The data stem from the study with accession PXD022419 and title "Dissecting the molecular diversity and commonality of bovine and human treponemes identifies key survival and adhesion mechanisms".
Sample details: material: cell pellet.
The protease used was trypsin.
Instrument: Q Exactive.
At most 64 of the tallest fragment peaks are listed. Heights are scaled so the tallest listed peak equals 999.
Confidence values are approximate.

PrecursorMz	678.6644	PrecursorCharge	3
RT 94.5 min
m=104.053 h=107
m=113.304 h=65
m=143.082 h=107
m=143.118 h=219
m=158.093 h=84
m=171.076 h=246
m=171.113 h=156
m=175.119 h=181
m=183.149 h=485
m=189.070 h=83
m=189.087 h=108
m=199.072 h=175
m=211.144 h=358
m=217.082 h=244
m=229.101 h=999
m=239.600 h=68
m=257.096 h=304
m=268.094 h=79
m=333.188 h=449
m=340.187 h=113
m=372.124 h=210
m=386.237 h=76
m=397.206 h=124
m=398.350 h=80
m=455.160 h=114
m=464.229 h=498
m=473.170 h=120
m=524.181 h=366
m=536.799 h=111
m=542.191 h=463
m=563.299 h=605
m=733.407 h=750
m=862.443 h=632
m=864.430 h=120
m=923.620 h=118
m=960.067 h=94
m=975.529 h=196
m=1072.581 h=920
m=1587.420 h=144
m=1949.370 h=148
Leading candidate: C(+39.99)IDTSMGLTPLEGLVMGTR
Reliability: likely
Explained peaks: 175.119 y1, 333.188 y3, 464.229 y4, 563.299 y5, 733.407 y7, 862.443 y8, 975.529 y9, 1072.581 y10, 536.799 y10²⁺, 257.096 b2, 372.124 b3, 473.170 b4, 158.093 y1-NH3, 455.160 b4-H2O, 542.191 b5-H2O, 229.101 a2, 143.118 int. GL-CO, 171.076 int. TS-H2O, 171.113 int. GL, 183.149 int. PL-CO, 189.070 int. MG, 189.087 int. TS, 199.072 int. DT-H2O, 211.144 int. PL, 217.082 int. DT, 340.187 int. PLE, 397.206 int. PLEG, 104.053 immonium M